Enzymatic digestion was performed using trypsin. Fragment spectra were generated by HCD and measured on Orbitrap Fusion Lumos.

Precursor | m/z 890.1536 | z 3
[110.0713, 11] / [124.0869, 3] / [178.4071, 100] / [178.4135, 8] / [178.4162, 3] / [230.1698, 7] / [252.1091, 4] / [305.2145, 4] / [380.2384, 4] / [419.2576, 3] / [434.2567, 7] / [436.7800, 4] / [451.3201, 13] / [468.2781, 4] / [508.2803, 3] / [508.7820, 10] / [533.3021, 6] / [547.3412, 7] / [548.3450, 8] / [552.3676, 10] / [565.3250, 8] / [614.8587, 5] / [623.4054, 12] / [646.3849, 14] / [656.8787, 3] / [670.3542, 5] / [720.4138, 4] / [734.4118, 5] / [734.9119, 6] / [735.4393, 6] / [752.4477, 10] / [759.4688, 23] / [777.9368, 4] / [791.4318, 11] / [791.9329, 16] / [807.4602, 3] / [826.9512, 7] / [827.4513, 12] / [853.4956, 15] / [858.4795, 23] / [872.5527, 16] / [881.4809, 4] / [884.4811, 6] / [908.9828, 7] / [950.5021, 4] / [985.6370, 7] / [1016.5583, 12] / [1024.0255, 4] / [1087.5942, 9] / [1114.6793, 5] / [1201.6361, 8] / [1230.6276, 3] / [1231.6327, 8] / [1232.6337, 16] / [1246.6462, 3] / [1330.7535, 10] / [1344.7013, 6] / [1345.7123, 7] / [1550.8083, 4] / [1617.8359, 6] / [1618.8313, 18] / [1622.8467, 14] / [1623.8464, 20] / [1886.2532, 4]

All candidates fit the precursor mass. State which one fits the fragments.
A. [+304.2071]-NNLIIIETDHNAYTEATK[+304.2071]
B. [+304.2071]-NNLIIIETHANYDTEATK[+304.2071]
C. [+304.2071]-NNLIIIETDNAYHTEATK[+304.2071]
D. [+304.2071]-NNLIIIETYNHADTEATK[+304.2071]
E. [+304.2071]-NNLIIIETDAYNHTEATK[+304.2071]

A, peptide [+304.2071]-NNLIIIETDHNAYTEATK[+304.2071].

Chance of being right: 99%
Ions assigned: 759.4688 -> b4, 791.9329 -> b11^2+ 13C, 872.5527 -> b5, 853.4956 -> y5, 646.3849 -> b3, 451.3201 -> y1, 827.4513 -> b12^2+ 13C, 1016.5583 -> y6, 623.4054 -> y3, 110.0713 -> Imm-H, 791.4318 -> b11^2+, 508.7820 -> y6^2+, 1330.7535 -> b9, 552.3676 -> y2, 752.4477 -> y4, 1087.5942 -> y7, 1201.6361 -> y8, 985.6370 -> b6, 826.9512 -> b12^2+, 533.3021 -> b2, 734.9119 -> b10^2+ 13C, 884.4811 -> parent-NH3^3+, 734.4118 -> b10^2+, 1114.6793 -> b7, 305.2145 -> tag ion, 419.2576 -> b1